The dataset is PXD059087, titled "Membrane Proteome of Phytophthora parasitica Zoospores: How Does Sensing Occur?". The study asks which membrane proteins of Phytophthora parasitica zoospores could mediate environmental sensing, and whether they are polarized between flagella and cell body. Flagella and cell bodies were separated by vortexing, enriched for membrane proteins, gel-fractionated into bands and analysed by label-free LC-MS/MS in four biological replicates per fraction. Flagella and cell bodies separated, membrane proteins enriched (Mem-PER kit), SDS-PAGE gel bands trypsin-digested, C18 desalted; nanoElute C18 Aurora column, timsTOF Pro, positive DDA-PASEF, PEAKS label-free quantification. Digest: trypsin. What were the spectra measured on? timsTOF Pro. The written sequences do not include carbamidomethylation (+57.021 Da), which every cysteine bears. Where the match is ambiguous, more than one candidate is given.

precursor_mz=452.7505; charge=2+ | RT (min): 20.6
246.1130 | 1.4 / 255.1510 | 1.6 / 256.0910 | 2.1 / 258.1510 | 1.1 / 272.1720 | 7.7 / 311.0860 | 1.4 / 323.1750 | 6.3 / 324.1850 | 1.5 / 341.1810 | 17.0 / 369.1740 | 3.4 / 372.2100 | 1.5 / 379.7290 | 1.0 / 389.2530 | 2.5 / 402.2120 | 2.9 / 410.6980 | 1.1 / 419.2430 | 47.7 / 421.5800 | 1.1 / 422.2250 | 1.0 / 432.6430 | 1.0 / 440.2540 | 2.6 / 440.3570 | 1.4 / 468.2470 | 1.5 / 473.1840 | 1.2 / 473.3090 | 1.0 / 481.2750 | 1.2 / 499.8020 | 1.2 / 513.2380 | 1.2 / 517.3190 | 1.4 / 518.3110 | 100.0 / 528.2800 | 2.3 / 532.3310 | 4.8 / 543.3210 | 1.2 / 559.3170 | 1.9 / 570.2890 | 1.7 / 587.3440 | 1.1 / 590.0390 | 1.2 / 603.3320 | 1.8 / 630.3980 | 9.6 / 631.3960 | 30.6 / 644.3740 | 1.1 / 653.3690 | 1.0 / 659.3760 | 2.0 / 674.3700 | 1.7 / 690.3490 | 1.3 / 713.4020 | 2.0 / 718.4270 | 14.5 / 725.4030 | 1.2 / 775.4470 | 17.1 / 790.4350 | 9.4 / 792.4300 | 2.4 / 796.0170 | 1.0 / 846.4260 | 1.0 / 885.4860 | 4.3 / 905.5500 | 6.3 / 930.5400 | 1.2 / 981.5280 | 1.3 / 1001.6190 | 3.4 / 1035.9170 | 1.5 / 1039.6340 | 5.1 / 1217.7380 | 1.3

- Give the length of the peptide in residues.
  The peptide has 8 residues.

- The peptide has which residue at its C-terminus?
  Arginine (R)

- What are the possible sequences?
  EGSIVFPR
Probability correct: 99%

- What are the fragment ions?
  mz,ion
272.1720,y2
419.2430,y3
518.3110,y4
631.3960,y5
718.4270,y6
775.4470,y7
402.2120,y3-NH3
256.0910,b3-H2O
369.1740,b4-H2O
468.2470,b5-H2O
246.1130,a3

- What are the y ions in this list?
  y2, y3, y4, y5, y6 and y7.

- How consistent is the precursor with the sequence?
  The theoretical m/z is 452.7480, which gives an error of +5.6 ppm.

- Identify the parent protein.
  Nicotinate phosphoribosyltransferase (L914_09435, W2NCV0), residues 111 to 118 (other genes whose proteins hold it: 1).